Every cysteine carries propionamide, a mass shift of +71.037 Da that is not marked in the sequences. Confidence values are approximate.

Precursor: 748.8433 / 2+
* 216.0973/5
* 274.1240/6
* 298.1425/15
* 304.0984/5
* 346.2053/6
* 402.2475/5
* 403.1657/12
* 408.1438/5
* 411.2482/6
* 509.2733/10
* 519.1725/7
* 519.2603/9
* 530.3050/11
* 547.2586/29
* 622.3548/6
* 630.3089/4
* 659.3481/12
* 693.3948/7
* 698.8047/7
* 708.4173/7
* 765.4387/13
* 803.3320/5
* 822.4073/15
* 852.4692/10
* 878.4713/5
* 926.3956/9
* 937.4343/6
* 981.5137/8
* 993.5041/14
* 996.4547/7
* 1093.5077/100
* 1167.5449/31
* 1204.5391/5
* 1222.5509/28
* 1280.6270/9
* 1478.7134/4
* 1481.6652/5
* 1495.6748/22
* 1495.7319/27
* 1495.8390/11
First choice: VCEPCYEQLNR as its M+1 isotope (confidence 0.90)
Formula: C62H98N18O21S2
Calculated mass: 1494.6595 Da
Intensity explained: 52%
Peak assignments: 274.12 = b2, 304.10 = internal CE, 402.25 = y3, 403.17 = b3, 530.31 = y4, 547.26 = y8^2+, 659.35 = y5, 698.80 = y10^2+, 822.41 = y6, 996.45 = y7, 1093.51 = y8, 1204.54 = y9-18, 1222.55 = y9, 1495.67 = prec

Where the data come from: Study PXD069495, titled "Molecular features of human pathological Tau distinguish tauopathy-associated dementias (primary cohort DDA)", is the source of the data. The sample analysed here came from Homo sapiens. Recorded for this sample: material: cerebral cortex; clinical group: chronic traumatic encephalopathy; extract: sarkosyl-insoluble fraction. The enzyme used for digestion was trypsin. Mass spectrometer: timsTOF Pro.